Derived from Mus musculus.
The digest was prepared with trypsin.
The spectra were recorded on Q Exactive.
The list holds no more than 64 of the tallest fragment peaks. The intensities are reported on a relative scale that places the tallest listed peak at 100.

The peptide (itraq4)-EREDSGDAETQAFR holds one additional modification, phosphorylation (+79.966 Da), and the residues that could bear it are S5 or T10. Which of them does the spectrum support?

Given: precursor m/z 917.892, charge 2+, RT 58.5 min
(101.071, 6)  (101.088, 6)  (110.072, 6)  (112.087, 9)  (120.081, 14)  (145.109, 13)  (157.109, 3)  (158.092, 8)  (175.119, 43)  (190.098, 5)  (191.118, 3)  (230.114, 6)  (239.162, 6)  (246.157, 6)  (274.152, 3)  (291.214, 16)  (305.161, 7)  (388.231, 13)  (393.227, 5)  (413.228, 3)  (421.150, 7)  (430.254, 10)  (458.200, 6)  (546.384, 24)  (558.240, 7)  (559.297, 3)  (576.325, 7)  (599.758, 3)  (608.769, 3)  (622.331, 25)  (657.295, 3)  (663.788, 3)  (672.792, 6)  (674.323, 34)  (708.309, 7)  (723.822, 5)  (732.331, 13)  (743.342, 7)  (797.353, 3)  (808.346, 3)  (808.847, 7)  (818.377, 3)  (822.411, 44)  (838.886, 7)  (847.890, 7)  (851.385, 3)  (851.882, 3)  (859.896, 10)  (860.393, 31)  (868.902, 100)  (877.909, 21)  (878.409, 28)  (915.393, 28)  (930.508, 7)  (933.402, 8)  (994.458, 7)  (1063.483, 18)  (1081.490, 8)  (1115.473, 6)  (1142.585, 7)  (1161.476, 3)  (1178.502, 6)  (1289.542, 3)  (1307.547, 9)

The position is S5, as in (itraq4)-EREDS(ph)GDAETQAFR. S5, not T10, is consistent with y5 at 622.331, y7 at 822.411 and y9 at 994.458.

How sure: 0.99
Fragment ions: imm Q at 101.071; imm R-NH3 at 112.087; imm F at 120.081; cleaved tag at 145.109; y1-H2O at 157.109; y1-NH3 at 158.092; y1 at 175.119; int(TQ) at 230.114; a1 at 246.157; b1 at 274.152; y2-NH3 at 305.161; y3 at 393.227; b2-NH3 at 413.228; b2 at 430.254; b7-H3PO4++ at 458.200; b9-H3PO4++ at 558.240; b3 at 559.297; b10-H3PO4++ at 608.769; y5 at 622.331; b4-NH3 at 657.295; b11-H3PO4++ at 672.792; b4 at 674.323; b12-H3PO4++ at 708.309; y13-H3PO4++ at 732.331; b5-H3PO4 at 743.342; y7 at 822.411; parent-H3PO4++ at 868.902; b7-H3PO4 at 915.393; y9 at 994.458; y10-H3PO4 at 1063.483; b9-H3PO4 at 1115.473; y11-H3PO4 at 1178.502; y12-H3PO4 at 1307.547